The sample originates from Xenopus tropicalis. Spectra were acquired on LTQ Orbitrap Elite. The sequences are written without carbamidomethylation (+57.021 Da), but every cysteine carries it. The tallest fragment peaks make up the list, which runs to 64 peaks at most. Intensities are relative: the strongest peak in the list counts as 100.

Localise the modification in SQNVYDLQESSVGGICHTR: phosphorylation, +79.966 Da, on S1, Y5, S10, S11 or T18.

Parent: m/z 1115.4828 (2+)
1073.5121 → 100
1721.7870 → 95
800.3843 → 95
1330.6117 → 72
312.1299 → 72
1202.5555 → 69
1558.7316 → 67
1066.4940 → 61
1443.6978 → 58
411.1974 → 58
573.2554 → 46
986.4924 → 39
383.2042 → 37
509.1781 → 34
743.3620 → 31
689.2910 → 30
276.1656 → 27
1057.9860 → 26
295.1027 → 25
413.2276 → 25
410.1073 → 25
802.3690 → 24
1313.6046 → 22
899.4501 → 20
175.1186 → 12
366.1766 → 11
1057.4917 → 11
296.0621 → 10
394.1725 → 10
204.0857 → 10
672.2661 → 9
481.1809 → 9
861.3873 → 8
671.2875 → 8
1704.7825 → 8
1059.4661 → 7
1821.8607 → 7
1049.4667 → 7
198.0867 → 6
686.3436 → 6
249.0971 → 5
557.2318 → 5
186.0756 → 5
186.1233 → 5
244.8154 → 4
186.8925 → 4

The ion evidence from b3 at 410.1073, b4 at 509.1781 and y15 at 1721.7870 matches a modified S1 and not a modification on Y5. Localization to S1 is in line with y10 at 1073.5121, y12 at 1330.6117 and y15 at 1721.7870; localization to S10 is not. y10 at 1073.5121, y12 at 1330.6117 and y15 at 1721.7870: consistent with S1, not with S11. The position is S1, as in S[Phospho]QNVYDLQESSVGGICHTR.

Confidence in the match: 0.99
Fragment ions: [(175.1186, "y1"), (276.1656, "y2"), (413.2276, "y3"), (573.2554, "y4"), (686.3436, "y5"), (743.3620, "y6"), (800.3843, "y7"), (899.4501, "y8"), (986.4924, "y9"), (1073.5121, "y10"), (1202.5555, "y11"), (1330.6117, "y12"), (1443.6978, "y13"), (1558.7316, "y14"), (1721.7870, "y15"), (861.3873, "y15^2"), (296.0621, "b2"), (410.1073, "b3"), (509.1781, "b4"), (1313.6046, "y12-NH3"), (1704.7825, "y15-NH3"), (198.0867, "b2-H3PO4"), (312.1299, "b3-H3PO4"), (411.1974, "b4-H3PO4"), (689.2910, "b6-H3PO4"), (802.3690, "b7-H3PO4"), (1059.4661, "b9-H3PO4"), (481.1809, "a4"), (1066.4940, "precursor-H3PO4^2")]